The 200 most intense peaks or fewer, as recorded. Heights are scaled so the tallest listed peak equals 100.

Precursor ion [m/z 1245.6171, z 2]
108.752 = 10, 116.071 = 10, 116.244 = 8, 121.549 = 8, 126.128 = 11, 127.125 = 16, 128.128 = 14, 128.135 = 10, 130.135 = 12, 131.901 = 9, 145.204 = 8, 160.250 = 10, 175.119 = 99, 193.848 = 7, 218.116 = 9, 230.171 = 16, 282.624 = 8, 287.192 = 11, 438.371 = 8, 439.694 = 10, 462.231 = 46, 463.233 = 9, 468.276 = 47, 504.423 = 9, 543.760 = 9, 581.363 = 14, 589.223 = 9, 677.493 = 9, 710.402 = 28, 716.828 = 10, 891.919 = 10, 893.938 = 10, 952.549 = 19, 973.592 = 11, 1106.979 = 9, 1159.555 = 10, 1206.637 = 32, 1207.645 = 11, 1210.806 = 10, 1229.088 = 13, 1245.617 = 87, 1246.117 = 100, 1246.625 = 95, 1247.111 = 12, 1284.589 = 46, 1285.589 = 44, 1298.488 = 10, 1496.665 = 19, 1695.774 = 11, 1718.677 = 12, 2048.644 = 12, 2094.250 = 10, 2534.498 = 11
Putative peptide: (+229.16)-THIEQRPDC(+57.02)SSFVIESAER (90%)
Monoisotopic mass: 2489.2172 Da; Explained intensity: 70%; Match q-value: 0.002; Protein: Myosin-binding protein C, fast-type (Mybpc2, Q5XKE0); Residues whose order the peaks leave open: T1-H2, Q5-R6, P7-D8, C9-V13, I14-E15, S16-E18
Fragment assignments: 126.128 (tag reporter), 127.125 (tag reporter), 128.128 (tag reporter), 128.135 (tag reporter), 130.135 (tag reporter), 175.119 (y(1)), 230.171 (cleaved tag), 462.231 (y(4)), 463.233 (y(4) isotope), 468.276 (b(2)), 581.363 (b(3)), 710.402 (b(4)), 893.938 (b(13)++), 1206.637 (b(8)), 1207.645 (b(8) isotope), 1245.617 (precursor++), 1246.117 (precursor++ isotope), 1246.625 (precursor++ 2nd isotope), 1284.589 (y(11)), 1285.589 (y(11) isotope), 1496.665 (y(13))

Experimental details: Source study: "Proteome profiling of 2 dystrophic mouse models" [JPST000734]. The specimen is from Mus musculus. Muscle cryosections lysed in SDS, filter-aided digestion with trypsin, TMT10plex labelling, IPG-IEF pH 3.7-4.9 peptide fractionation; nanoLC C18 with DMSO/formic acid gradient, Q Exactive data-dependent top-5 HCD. Experimental condition: strain: C57BL/6 background; material: tibialis anterior muscle; health: mixed: healthy and Duchenne muscular dystrophy models; multiplexed genotypes: wild type, mdx, mdx52 (3 mice each); fraction: IEF fraction 71. Proteolysis: trypsin. Instrument: Q Exactive, HCD.